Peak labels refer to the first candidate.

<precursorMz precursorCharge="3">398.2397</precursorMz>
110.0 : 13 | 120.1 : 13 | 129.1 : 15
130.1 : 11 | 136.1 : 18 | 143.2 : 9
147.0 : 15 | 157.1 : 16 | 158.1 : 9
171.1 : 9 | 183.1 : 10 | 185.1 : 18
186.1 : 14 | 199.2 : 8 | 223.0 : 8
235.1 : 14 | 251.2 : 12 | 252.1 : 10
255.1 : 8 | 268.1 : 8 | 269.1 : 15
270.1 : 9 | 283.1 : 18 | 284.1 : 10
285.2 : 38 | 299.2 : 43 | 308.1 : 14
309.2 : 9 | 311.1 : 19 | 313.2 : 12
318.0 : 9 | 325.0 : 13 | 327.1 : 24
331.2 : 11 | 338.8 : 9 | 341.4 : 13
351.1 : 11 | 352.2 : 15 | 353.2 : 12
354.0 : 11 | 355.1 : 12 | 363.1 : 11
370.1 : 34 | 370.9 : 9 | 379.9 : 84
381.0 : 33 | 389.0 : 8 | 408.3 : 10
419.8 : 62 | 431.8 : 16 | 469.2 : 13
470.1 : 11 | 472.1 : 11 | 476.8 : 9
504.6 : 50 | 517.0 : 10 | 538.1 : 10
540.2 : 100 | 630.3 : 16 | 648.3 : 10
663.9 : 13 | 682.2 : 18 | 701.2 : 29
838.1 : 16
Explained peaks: 110.0 = H immonium, 147.0 = y1, 185.1 = b2, 331.2 = y3, 338.8 = b7++, 351.1 = y7++, 355.1 = b4, 419.8 = y8++, 431.8 = b9++, 469.2 = y9++, 504.6 = y10++, 517.0 = y5, 540.2 = y11++, 630.3 = y6
Putative peptide: LAAVHAIADLAK (high)
Calculated monoisotopic mass: 1191.6976 Da; Mass error: -0.2 ppm; Share of listed intensity explained: 31%; Cleavages seen: 9 of 11; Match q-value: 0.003; Neutral mass: 1191.697 Da; Residues whose order the peaks leave open: A8-D9, L10-A11

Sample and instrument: Cleaved with trypsin. The spectra come from Orbitrap Fusion Lumos, and fragmentation was by HCD. Expect fragment mass errors of up to 0.5 m/z.